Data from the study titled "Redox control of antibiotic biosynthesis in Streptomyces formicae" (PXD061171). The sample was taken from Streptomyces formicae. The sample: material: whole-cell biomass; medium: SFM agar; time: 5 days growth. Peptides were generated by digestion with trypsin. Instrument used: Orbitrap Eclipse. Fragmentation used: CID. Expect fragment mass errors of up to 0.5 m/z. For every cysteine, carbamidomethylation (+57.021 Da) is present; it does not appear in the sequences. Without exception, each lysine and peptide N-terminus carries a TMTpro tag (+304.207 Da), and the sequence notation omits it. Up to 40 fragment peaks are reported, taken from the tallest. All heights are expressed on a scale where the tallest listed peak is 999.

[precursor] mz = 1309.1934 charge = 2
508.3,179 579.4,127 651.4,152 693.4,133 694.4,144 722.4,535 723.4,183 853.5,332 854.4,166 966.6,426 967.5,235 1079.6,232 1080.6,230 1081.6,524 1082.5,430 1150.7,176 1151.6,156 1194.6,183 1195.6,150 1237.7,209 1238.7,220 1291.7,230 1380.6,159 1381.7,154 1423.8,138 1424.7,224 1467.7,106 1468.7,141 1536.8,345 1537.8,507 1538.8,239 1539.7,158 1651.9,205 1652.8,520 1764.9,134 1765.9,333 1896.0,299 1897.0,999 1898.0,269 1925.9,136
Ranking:
* STTGAPFDLDASALLCNAGK [0.99]
Chemical formula: C101[13C]14H187N25[15N]4O37S | Calculated mass: 2616.3714 Da | Bonds covered: 11 of 19 | Protein: Tellurium resistance protein TerD (KY5_2443c, A0A291Q6W0) | Protein's organism: Streptomyces formicae | Observed mass: 2616.372 Da | Order not shown by the fragments: S1-G4, P6-D8, D10-A11, G19-K20
What each peak is: 508.3 (y2+), 579.4 (y3+), 693.4 (y4+), 853.5 (y5+), 1079.6 (y7+), 1150.7 (y8+), 1237.7 (y9+), 1423.8 (y11+), 1536.8 (y12+), 1896.0 (y15+), 651.4 (b4+), 722.4 (b5+), 1081.6 (b8+), 1194.6 (b9+), 1380.6 (b11+), 1467.7 (b12+), 1764.9 (b15+), 1291.7 (b10-H2O+), 694.4 (a5+), 1897.0 (a16+), 966.6 (y6+ or b7+), 1651.9 (y13+ or b14+), 723.4 (b5+ 13C), 854.4 (y5+ 13C), 1082.5 (b8+ 13C), 1151.6 (y8+ 13C), 1195.6 (b9+ 13C), 1381.7 (b11+ 13C)